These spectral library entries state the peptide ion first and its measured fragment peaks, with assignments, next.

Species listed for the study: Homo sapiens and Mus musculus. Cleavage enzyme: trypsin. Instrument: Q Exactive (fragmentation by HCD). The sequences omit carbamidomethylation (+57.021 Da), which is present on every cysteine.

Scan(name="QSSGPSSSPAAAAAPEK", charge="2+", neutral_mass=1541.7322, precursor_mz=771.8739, mz=[101.071,129.102,147.113,157.097,167.081,170.092,171.077,175.119,185.092,188.103,198.087,199.072,216.098,227.102,242.114,244.166,249.053,267.110,268.092,276.155,285.121,303.130,304.162,309.110,311.133,311.170,325.114,342.141,343.124,355.199,360.151,373.208,382.210,398.160,440.174,444.245,453.245,473.247,499.214,509.198,515.283,527.209,540.278,543.330,578.222,586.321,592.302,596.228,620.814,657.355,753.860,754.363,762.869,811.393,825.447,912.480,999.511,1081.494,1086.541,1087.531,1152.530,1183.593,1240.615,1327.650], ab=[8,9,16,11,5,5,9,11,8,15,14,8,33,12,5,5,5,5,9,6,11,9,23,7,8,5,9,12,12,6,8,100,8,5,6,30,14,5,6,11,16,13,6,5,5,15,20,5,6,12,7,9,60,5,66,34,27,6,12,5,14,23,18,15], assignment=["a1","y1-H2O","y1","int. PS-CO","int. PS-H2O","","","","int. PS","a2","b2-H2O","b2-NH3","b2","int. PE","int. SGP","","","","","y2","b3-H2O","b3","","","","int. PAAA","","b4-H2O","b4-NH3","y3-H2O","b4","y3","int. PAAAA","","b5-NH3","y4","int. PAAAAA","","","","y5","b6-NH3","","","","y6","y13²⁺","","y14²⁺","y7","","","prec-H2O²⁺","","y9","y10","y11","b13-H2O","y12","","b14-H2O","y13","y14","y15"])
Confidence: secure

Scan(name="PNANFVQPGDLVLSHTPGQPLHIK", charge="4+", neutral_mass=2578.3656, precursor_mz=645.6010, mz=[101.071,110.071,120.081,129.102,130.086,136.076,147.113,199.181,201.123,212.104,215.138,219.149,225.098,227.176,228.134,233.128,234.125,235.118,243.134,244.165,251.102,260.197,261.123,262.118,270.109,279.097,283.139,322.164,355.197,371.202,376.148,383.193,397.183,397.255,452.250,499.226,508.262,516.258,527.226,544.251,603.672,607.394,626.295,643.321,664.872,713.908,732.389,771.382,775.406,775.905,804.437,832.438,835.440,835.927,889.527,895.991,896.473,905.005,920.473,936.506,961.019,990.568,1065.547,1214.660], ab=[37,42,40,17,11,44,24,68,14,15,11,12,15,27,12,48,13,13,17,13,29,15,15,13,45,12,28,17,13,16,23,21,31,15,17,11,12,18,30,100,11,27,21,24,11,13,12,15,11,12,11,12,18,22,58,12,16,52,11,18,11,14,44,12], assignment=["immonium Q","immonium H","immonium F","y1-H2O","y1-NH3","","y1","","int. LS","b2","","","int. SH","","int. VQ","","int. NF-CO","","","","","y2","","int. NF","int. PGD","","b3","","","","","int. PGDL","b4","y3","","","","a5","b5-NH3","b5","y17³⁺","y5","b6-NH3","b6","","y13²⁺","","b7","","","","","","","y8","y17-H2O²⁺","","y17²⁺","","","","y9","","y11"])
Confidence: secure